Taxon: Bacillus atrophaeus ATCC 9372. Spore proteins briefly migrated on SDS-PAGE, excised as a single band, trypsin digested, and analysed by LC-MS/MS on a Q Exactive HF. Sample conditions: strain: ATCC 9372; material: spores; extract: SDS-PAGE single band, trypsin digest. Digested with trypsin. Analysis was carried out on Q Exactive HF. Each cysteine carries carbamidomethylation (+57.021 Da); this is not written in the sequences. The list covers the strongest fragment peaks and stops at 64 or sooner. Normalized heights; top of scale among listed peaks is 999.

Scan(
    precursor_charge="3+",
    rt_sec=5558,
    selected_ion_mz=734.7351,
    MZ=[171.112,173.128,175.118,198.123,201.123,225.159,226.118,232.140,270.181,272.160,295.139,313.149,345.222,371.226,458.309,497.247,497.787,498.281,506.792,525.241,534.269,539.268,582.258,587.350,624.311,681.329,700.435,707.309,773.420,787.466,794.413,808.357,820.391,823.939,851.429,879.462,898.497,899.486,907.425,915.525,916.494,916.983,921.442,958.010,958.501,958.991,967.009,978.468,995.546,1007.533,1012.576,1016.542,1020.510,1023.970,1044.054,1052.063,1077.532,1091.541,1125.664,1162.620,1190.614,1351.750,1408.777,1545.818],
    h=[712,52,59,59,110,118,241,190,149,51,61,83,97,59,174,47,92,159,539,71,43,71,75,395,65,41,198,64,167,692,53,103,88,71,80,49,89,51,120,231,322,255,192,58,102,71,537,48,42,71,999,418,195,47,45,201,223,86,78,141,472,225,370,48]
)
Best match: VAVTGQTHGPELPQSIELIGR, 99%
Modified residues: none
Theoretical neutral mass: 2201.1804 Da
Precursor error: +1.4 ppm
Bonds covered: 18 of 20
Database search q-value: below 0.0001
Species: Bacillus atrophaeus
Residues the ladder does not order: G5-Q6, P10-E11
Identified fragments: 175.118 y1; 232.140 y2; 345.222 y3; 458.309 y4; 587.350 y5; 700.435 y6; 787.466 y7; 915.525 y8; 1012.576 y9; 506.792 y9²⁺; 1125.664 y10; 1351.750 y12; 1408.777 y13; 773.420 y14²⁺; 823.939 y15²⁺; 916.494 y17²⁺; 967.009 y18²⁺; 1016.542 y19²⁺; 1052.063 y20²⁺; 171.112 b2; 270.181 b3; 371.226 b4; 794.413 b8; 851.429 b9; 1077.532 b11; 539.268 b11²⁺; 1190.614 b12; 898.497 y8-NH3; 995.546 y9-NH3; 497.787 y9-H2O²⁺; 498.281 y9-NH3²⁺; 879.462 y16-NH3²⁺; 958.010 y18-H2O²⁺; 958.501 y18-NH3²⁺; 1007.533 y19-H2O²⁺; 1162.620 a12; 173.128 int. VT-CO; 198.123 int. PQ-CO; 201.123 int. VT; 226.118 int. PQ; 272.160 int. AVT; 295.139 int. PQS-H2O; 313.149 int. PQS